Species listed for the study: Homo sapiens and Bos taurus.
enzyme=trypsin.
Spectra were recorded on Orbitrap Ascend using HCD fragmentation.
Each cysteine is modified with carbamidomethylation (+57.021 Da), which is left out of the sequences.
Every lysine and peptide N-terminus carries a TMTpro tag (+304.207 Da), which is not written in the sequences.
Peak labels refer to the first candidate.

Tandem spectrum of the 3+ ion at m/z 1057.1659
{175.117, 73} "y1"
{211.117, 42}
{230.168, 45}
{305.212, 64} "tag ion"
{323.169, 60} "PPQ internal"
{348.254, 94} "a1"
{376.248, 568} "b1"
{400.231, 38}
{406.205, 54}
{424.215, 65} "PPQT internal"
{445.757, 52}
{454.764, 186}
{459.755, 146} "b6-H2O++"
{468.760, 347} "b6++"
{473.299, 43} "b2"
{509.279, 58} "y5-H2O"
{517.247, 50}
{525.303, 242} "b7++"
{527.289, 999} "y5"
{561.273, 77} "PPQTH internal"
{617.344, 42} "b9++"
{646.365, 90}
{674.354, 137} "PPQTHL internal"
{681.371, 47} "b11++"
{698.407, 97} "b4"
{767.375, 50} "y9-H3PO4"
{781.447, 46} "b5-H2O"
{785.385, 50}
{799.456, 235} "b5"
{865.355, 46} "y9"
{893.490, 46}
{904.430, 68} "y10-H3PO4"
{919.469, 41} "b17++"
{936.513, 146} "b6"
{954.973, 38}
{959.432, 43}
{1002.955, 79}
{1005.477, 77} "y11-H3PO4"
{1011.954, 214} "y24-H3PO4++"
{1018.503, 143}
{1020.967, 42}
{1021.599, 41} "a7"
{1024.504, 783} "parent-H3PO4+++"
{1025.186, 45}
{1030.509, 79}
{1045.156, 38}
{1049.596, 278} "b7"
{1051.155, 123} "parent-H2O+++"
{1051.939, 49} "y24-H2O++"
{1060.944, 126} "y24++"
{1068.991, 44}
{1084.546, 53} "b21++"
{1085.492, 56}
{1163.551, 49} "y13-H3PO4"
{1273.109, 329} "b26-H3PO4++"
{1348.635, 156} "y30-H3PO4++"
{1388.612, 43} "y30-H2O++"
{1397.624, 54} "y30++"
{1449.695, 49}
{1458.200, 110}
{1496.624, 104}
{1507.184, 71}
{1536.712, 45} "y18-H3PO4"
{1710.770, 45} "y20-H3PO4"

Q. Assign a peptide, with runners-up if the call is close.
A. APPQTHLPSGASSGTGSASATHGGGS(ph)PPGTR
Chance of being right: 99%

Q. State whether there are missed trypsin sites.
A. No missed sites.

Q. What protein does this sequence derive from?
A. Large proline-rich protein BAG6 (BAG6, P46379, Homo sapiens), residues 88 to 118.

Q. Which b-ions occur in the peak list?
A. b1, b2, b4, b5, b6, b7, b9, b11, b17 and b21.